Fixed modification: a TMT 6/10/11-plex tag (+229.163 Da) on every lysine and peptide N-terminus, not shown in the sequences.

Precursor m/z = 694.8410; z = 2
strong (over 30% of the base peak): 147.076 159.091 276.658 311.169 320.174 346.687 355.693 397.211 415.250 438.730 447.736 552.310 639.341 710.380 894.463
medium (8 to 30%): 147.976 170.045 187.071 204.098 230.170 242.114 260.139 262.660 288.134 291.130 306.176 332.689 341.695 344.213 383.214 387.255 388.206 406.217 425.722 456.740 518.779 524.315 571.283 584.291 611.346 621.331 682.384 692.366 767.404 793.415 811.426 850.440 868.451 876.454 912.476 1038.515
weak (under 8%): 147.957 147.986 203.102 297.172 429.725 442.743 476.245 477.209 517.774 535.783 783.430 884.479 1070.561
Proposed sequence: NAHSATTWSGQ, near certain
Matched intensity: 63%
Measured neutral mass: 1387.667 Da
Order taken from the database: none
Matched peaks:
147.076 y1
204.098 y2
291.130 y3
477.209 y4
344.213 b1
415.250 b2
552.310 b3
639.341 b4
710.380 b5
355.693 b5²⁺
811.426 b6
406.217 b6²⁺
912.476 b7
456.740 b7²⁺
187.071 y2-NH3
621.331 b4-H2O
692.366 b5-H2O
346.687 b5-H2O²⁺
793.415 b6-H2O
397.211 b6-H2O²⁺
894.463 b7-H2O
447.736 b7-H2O²⁺
584.291 b9-H2O²⁺
387.255 a2
524.315 a3
611.346 a4
682.384 a5
783.430 a6
884.479 a7
203.102 int TT
260.139 int TW-CO
288.134 int TW
159.091 immonium W
230.170 cleaved tag

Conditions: Derived from Canis lupus familiaris. The sample: strain: MDCK-II. For digestion, trypsin was used. Run on Orbitrap Fusion Lumos.